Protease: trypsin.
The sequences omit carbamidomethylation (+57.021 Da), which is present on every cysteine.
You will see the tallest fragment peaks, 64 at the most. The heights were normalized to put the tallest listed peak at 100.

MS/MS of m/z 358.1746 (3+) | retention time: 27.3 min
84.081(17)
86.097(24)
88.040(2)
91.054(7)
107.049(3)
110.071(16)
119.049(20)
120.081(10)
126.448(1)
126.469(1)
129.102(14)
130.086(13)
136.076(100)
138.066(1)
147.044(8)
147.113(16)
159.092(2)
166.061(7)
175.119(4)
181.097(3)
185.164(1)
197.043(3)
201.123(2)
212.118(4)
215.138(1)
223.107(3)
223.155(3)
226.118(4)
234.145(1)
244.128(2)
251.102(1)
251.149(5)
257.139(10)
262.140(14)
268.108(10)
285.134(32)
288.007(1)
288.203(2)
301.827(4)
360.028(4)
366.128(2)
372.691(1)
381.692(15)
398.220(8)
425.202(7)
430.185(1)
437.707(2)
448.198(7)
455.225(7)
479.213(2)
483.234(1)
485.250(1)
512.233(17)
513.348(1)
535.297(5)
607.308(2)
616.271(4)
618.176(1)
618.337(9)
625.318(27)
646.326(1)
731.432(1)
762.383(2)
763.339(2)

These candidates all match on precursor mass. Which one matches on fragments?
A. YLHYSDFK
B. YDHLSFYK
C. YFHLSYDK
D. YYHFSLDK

YFHLSYDK, labeled C. Compare the matched b and y ions: 2 for A, 4 for B, 9 for C and 3 for D.

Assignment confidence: 99%
Peak annotations: 84.081 imm(K-NH3), 86.097 imm(L/I), 88.040 imm(D), 110.071 imm(H), 120.081 imm(F), 129.102 y1-H2O, 130.086 y1-NH3, 136.076 imm(Y), 147.113 y1, 201.123 internal LS, 223.107 internal SY-CO, 223.155 internal HL-CO, 244.128 y2-H2O, 251.102 internal SY, 251.149 internal HL, 257.139 internal FH-CO, 262.140 y2, 285.134 internal FH, 366.128 internal SYD, 372.691 y6-H2O^2+, 381.692 y6^2+, 398.220 internal FHL, 425.202 y3, 430.185 b3-H2O, 448.198 b3, 455.225 y7^2+, 479.213 internal LSYD, 485.250 internal FHLS, 512.233 y4, 607.308 y5-H2O, 625.318 y5, 762.383 y6